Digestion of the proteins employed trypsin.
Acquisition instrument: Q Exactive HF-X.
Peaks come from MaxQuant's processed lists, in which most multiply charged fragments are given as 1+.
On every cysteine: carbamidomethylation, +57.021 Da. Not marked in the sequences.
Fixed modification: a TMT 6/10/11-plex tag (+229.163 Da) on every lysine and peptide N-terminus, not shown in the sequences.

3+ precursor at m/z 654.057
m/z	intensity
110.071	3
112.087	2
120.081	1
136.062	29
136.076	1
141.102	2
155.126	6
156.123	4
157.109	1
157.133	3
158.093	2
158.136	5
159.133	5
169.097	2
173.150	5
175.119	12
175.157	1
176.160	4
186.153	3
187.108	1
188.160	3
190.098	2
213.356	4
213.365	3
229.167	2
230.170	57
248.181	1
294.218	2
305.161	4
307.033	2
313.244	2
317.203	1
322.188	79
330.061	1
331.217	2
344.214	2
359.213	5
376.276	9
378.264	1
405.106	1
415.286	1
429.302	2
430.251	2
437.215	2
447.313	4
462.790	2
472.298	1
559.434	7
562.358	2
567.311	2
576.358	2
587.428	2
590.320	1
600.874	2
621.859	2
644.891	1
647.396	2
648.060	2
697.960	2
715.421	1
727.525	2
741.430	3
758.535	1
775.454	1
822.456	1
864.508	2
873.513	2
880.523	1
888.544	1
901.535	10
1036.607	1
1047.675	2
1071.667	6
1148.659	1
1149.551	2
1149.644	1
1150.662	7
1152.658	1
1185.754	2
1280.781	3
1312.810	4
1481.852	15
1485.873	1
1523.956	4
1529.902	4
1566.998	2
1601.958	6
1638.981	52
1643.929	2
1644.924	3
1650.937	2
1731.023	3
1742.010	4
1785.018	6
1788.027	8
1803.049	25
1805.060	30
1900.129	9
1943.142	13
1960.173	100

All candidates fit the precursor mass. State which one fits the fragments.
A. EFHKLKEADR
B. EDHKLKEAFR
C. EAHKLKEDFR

Chosen: C (EAHKLKEDFR). Match counts for b and y ions: 3 for A, 5 for B and 12 for C.

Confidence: firm, 99%
Peak assignments: y1 = 175.119, y2 = 322.188, y3 = 437.215, y6 = 1036.607, y9 = 1601.958, b1 = 359.213, b2 = 430.251, b3 = 567.311, b4++ = 462.790, b6++ = 697.960, b7 = 1523.956, b8 = 1638.981, y1-H2O = 157.109, y1-NH3 = 158.093, y2-NH3 = 305.161, a1 = 331.217, precursor-H2O+++ = 648.060, precursor = 1960.173, internal-LKED = 715.421, imm. H = 110.071, imm. R-NH3 = 112.087, imm. F = 120.081, whole tag = 230.170